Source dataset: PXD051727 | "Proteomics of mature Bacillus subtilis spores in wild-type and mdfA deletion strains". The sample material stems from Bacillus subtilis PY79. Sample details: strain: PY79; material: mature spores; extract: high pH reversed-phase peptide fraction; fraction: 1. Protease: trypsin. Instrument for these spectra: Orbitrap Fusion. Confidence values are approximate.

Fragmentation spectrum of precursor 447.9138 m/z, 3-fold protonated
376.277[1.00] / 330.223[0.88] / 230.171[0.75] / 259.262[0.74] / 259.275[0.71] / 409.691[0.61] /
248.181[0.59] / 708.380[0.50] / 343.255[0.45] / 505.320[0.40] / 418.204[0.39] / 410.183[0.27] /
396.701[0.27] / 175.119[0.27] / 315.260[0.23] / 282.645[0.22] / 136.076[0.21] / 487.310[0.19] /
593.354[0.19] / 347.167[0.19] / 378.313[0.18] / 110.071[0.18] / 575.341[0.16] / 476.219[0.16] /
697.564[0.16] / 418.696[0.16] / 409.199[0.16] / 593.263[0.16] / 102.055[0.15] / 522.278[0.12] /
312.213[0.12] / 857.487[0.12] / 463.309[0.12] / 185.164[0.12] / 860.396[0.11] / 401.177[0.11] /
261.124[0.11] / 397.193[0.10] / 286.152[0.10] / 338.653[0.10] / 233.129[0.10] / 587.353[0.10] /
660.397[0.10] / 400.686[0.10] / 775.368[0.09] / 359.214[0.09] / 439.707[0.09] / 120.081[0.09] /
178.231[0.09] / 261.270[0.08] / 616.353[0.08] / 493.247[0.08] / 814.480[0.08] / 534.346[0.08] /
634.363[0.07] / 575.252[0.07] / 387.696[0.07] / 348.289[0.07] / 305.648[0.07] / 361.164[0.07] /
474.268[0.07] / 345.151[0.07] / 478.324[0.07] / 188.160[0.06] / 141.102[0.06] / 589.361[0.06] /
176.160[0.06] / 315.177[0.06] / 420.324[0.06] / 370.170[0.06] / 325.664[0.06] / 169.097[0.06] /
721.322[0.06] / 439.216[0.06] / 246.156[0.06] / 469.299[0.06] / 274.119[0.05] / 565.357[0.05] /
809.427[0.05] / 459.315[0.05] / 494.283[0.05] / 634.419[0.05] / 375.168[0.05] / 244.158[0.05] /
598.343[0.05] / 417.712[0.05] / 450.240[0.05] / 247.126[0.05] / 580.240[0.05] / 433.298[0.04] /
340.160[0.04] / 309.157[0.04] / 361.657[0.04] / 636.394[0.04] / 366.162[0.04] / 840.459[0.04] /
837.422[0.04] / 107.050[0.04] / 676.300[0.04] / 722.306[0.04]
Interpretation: (+229.16)-IYSDEEK(+229.16)
Probability: 95%
Modifications: a TMT 6/10/11-plex tag on the N-terminus and a TMT 6/10/11-plex tag on K7
Calculated monoisotopic mass: 1340.7229 Da
Precursor error: -2.5 ppm
Cleavages seen: 5 of 6
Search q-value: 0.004
Protein match: DNA-directed RNA polymerase subunit alpha (rpoA, P20429)
Residues: 89-95
Species: Bacillus subtilis
Observed mass: 1340.720 Da
Order not shown by the fragments: Y2-S3
Identified fragments:
m/z 102.06: immonium E
m/z 136.08: immonium Y
m/z 230.17: intact tag
m/z 244.16: y2-H2O(2+)
m/z 315.26: a1
m/z 343.26: b1
m/z 376.28: y1
m/z 478.32: a2
m/z 487.31: y2-H2O
m/z 505.32: y2
m/z 565.36: a3
m/z 575.34: b3-H2O
m/z 593.35: b3
m/z 616.35: y3-H2O
m/z 634.36: y3
m/z 708.38: b4
m/z 809.43: a5
m/z 837.42: b5